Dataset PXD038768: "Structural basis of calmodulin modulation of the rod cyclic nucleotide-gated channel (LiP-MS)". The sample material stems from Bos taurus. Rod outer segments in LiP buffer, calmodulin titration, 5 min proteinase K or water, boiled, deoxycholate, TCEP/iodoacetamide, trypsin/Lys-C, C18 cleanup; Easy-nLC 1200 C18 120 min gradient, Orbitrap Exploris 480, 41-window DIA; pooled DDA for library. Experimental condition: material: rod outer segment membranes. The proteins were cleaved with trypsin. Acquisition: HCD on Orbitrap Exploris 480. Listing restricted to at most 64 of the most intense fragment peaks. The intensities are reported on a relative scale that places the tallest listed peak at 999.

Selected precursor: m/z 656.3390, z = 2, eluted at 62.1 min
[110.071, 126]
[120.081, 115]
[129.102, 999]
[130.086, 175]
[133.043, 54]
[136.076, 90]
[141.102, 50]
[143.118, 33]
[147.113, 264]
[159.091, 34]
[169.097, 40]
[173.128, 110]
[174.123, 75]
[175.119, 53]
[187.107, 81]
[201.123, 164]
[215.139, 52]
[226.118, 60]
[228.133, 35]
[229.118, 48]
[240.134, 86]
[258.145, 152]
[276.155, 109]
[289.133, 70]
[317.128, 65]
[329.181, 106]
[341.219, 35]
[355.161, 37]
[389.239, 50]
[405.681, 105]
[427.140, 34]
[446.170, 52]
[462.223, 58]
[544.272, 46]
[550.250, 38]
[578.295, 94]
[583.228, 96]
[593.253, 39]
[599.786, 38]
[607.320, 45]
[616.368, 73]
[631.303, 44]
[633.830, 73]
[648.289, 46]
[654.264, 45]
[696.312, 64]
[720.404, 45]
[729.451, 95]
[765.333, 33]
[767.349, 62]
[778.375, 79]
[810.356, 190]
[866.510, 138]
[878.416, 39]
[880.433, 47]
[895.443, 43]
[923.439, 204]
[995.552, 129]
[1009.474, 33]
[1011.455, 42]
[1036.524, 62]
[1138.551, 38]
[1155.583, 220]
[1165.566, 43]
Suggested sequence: [Carbamidomethyl]-VC[Carbamidomethyl]EHLNLLEK, 80%
Peak assignments:
y1 +K 147.113
y2 +E 276.155
y3 +L 389.239
y5 +NL 616.368
y6 +L 729.451
y7 +H 866.510
y8 +E 995.552
y9 +C[Carbamidomethyl] 1155.583
y9^2+ 578.295
b2 +[Carbamidomethyl]-VC[Carbamidomethyl] 317.128
b3 +E 446.170
b4 +H 583.228
b5 +L 696.312
b6 +N 810.356
b6^2+ 405.681
b7 +L 923.439
b7^2+ 462.223
b8 +L 1036.524
b9 +E 1165.566
y1-NH3 130.086
y2-H2O 258.145
y9-NH3 1138.551
a1 129.102
a2 289.133
a7 895.443
int LN 228.133
int LNL 341.219
int C[Carbamidomethyl]EH 427.140
immonium H 110.071
immonium C(cam) 133.043